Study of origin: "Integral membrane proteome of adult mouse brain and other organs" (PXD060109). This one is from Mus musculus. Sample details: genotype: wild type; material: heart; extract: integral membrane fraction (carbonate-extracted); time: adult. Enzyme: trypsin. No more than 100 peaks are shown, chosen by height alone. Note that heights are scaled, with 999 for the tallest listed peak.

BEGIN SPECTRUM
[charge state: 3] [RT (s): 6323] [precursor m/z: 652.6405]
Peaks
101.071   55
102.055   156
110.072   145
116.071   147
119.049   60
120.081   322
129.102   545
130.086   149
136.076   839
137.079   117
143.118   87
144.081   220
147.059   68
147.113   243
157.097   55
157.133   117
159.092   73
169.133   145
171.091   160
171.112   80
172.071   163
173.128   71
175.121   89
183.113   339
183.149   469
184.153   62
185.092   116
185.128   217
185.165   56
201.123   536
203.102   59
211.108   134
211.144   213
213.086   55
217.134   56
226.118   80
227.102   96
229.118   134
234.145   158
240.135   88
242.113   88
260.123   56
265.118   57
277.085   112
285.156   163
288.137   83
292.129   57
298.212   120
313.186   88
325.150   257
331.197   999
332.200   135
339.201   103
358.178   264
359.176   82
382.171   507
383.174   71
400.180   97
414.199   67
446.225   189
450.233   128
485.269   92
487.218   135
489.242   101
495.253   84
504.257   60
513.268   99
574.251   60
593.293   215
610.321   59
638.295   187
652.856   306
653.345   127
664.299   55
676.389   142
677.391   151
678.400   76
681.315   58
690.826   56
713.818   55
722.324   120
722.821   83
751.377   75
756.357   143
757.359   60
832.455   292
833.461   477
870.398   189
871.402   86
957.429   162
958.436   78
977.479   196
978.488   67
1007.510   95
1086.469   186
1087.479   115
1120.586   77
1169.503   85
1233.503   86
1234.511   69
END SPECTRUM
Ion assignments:
a1: 102.055
immonium F: 120.081
y1-H2O: 129.102
y1-NH3: 130.086
immonium Y: 136.076
immonium Y iso1: 137.079
internal GL-CO: 143.118
y1: 147.113
y3-H2O++: 157.097
internal GL: 171.112
internal NG: 172.071
internal LP-CO: 183.149
internal LP-CO iso1: 184.153
internal PS: 185.092
a2: 201.123
b2-H2O: 211.108
internal LP: 211.144
internal DP: 213.086
b2: 229.118
y2: 234.145
internal M[Oxidation]E: 277.085
internal NGL: 285.156
y3-H2O: 313.186
b3-H2O: 325.150
y3: 331.197
y3 iso1: 332.200
internal PIM[Oxidation]: 358.178
b4-H2O: 382.171
b4-H2O iso1: 383.174
b4: 400.180
y4: 446.225
a5: 485.269
b5-H2O: 495.253
b5: 513.268
internal PIM[Oxidation]ES: 574.251
y5: 593.293
b6: 610.321
y12-NH3++: 713.818
y12++: 722.324
y12++ iso1: 722.821
y6: 756.357
y6 iso1: 757.359
y7: 870.398
y7 iso1: 871.402
y8: 957.429
y8 iso1: 958.436
y9: 1086.469
y9 iso1: 1087.479
y10-CH4SO: 1169.503
y10: 1233.503
y10 iso1: 1234.511
Top hit: EVNGLPIM[Oxidation]ESNYFDPSK (almost certain, 99%)
Bonds covered: 14 of 16 | Source protein: NADH dehydrogenase [ubiquinone] 1 beta subcomplex subunit 11, mitochondrial (Ndufb11, O09111) | Taxon: Mus musculus | Precursor neutral mass: 1954.900 Da | Residues the ladder does not order: E1-V2, N3-G4